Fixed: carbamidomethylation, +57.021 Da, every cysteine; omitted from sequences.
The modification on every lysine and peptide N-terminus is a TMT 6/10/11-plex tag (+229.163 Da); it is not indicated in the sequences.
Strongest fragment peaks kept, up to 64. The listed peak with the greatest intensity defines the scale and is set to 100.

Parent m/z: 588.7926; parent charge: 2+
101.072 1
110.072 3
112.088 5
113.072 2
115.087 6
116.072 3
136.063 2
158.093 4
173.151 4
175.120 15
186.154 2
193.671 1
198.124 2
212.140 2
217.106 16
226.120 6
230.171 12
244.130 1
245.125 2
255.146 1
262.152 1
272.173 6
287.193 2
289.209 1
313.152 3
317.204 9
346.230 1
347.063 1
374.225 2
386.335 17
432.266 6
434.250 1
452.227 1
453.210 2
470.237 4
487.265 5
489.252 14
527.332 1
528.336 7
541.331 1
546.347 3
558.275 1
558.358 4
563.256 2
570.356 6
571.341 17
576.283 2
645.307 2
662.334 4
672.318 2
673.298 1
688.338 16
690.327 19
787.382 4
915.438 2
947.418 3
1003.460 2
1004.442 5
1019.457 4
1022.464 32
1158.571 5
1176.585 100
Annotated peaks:
1176.59  precursor
690.33  b(5)
688.34  y(6)
175.12  y(1)
489.25  b(3)
230.17  tag ion
112.09  Imm-R-NH3
487.27  y(4)
662.33  a(5)
787.38  b(6)
470.24  y(4)-NH3
158.09  y(1)-NH3
313.15  int. PQS
576.28  b(4)
245.13  y(2)-NH3
287.19  b(1)
915.44  b(7)
374.23  b(2)
672.32  b(5)-H2O
262.15  y(2)
558.28  b(4)-H2O
673.30  b(5)-NH3
346.23  a(2)
101.07  Imm-Q
Ranking: {"GSDSNPQSR": 0.99}
Precursor mass error: -2.3 ppm; Bonds covered: 8 of 8; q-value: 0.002; From protein: ABC-type transporter, permease component (urtB, Q0KCQ4); Position in protein: 200-208; Precursor neutral mass: 1175.571 Da; Peptide ends: one end was not made by the enzyme; Stretches of unproven order: none

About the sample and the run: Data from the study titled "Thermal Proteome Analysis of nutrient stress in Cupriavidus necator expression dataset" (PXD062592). Species sampled: Cupriavidus necator H16. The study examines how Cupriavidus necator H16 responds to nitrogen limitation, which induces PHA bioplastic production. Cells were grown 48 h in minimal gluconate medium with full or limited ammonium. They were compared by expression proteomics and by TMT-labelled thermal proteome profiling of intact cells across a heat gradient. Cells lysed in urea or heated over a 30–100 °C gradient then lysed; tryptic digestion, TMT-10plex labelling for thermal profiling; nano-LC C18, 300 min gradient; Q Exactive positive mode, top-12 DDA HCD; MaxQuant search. Conditions of this sample: strain: H16; material: cells. Digested with trypsin. Instrument used: Q Exactive. Note that fragments of known charge are reported as if singly charged.